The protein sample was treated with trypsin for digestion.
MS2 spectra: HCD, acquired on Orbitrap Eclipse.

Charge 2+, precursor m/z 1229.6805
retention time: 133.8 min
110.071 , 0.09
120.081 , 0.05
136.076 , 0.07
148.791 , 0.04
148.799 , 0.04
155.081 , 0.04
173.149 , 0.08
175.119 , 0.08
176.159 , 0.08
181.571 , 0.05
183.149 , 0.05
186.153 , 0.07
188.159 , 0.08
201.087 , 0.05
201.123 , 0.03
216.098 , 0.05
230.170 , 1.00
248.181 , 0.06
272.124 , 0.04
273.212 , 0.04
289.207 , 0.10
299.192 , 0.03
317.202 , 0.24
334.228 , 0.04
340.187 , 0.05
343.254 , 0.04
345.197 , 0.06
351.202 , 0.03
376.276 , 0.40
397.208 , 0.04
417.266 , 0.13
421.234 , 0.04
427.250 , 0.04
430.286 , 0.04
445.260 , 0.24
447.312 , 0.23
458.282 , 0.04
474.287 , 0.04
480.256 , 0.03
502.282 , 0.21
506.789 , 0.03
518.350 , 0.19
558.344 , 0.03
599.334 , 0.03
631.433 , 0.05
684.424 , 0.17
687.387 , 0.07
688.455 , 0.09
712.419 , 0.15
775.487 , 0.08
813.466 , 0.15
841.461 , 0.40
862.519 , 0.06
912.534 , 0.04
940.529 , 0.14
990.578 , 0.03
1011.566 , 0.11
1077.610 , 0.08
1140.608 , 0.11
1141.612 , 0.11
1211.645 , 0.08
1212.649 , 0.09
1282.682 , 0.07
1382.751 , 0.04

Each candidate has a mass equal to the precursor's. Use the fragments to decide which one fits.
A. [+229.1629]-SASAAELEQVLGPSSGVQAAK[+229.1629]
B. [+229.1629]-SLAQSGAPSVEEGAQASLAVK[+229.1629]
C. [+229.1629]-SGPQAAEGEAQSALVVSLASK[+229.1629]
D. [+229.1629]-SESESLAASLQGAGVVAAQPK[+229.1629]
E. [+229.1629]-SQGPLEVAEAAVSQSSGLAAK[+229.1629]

E. The b and y ions that match come to 4 for A, 3 for B, 3 for C, 3 for D and 20 for E.

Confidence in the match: 0.99
Peak labels:
- internal-GP, 155.081
- internal-AE, 201.087
- internal-SQ, 216.098
- whole tag, 230.170
- internal-AEA, 272.124
- a1, 289.207
- b1, 317.202
- internal-PLE, 340.187
- y1, 376.276
- internal-GPLE, 397.208
- a2, 417.266
- b2-18, 427.250
- y2-17, 430.286
- b2, 445.260
- y2, 447.312
- a3, 474.287
- b3, 502.282
- y3, 518.350
- b4, 599.334
- y4, 631.433
- a5, 684.424
- y5, 688.455
- b5, 712.419
- y6, 775.487
- a6, 813.466
- b6, 841.461
- y7, 862.519
- a7, 912.534
- b7, 940.529
- y8, 990.578
- b8, 1011.566
- y9, 1077.610
- b9, 1140.608
- b9 13C, 1141.612
- b10, 1211.645
- b10 13C, 1212.649
- b11, 1282.682